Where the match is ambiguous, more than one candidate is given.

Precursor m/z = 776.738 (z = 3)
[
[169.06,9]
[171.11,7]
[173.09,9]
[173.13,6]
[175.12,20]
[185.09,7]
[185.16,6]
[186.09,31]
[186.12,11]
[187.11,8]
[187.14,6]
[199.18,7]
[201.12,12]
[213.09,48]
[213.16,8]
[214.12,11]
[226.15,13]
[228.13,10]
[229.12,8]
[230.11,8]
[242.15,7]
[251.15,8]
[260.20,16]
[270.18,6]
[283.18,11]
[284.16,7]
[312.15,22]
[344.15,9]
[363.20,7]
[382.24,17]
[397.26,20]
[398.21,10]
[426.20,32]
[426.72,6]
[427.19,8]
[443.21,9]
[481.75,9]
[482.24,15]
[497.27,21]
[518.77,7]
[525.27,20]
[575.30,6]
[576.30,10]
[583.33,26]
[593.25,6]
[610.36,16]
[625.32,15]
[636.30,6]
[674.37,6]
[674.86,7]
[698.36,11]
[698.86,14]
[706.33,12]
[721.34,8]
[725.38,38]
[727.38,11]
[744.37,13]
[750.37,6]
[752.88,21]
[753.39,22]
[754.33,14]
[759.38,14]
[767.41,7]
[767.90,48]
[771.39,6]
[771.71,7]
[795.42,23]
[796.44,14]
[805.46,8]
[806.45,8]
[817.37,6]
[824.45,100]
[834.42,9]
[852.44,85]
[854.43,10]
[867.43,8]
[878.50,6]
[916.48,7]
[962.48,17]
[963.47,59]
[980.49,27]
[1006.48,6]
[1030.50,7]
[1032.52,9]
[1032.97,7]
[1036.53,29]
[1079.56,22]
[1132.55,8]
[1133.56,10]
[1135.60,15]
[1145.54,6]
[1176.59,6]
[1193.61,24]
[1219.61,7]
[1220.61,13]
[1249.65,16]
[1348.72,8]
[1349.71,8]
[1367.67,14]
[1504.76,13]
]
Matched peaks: 260.20: y2, 397.26: y3, 583.33: y4, 698.36: y5, 795.42: y6, 398.21: y6^2, 852.44: y7, 426.72: y7^2, 980.49: y8, 1079.56: y9, 1193.61: y10, 1504.76: y13, 752.88: y13^2, 916.48: y16^2, 283.18: b3, 382.24: b4, 497.27: b5, 610.36: b6, 725.38: b7, 363.20: b7^2, 824.45: b8, 1036.53: b10, 518.77: b10^2, 1135.60: b11, 1249.65: b12, 625.32: b12^2, 1348.72: b13, 674.86: b13^2, 767.41: b15^2, 834.42: y7-H2O, 962.48: y8-H2O, 963.47: y8-NH3, 481.75: y8-H2O^2, 482.24: y8-NH3^2, 1176.59: y10-NH3, 744.37: y13-NH3^2, 806.45: b8-H2O, 185.09: int. PD-CO, 186.09: int. QG, 186.12: int. VN-CO, 201.12: int. DI-CO, 213.09: int. PD, 214.12: int. VN, 226.15: int. PK, 228.13: int. VQ, 229.12: int. DI, 251.15: int. HL, 312.15: int. DVP, 344.15: int. DID, 426.20: int. PDVN, 443.21: int. VDID, 525.27: int. PDVNV, 753.39: y13^2 iso1
Shortlist: {"GPKVDIDVPDVNVQGPDWHLK": "very strong, 99%"}
Monoisotopic mass: 2327.1910 Da; Intensity explained: 70%; Bonds covered: 16 of 20; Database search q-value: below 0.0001; Protein: Neuroblast differentiation-associated protein AHNAK (AHNAK, Q09666); Protein positions: 2873-2893; Measured neutral mass: 2327.192 Da; Order taken from the database: G1-K3, P9-D10, L20-K21

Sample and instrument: Species listed for the study: Homo sapiens and Mus musculus. The proteins were cleaved with trypsin. Measured on Q Exactive.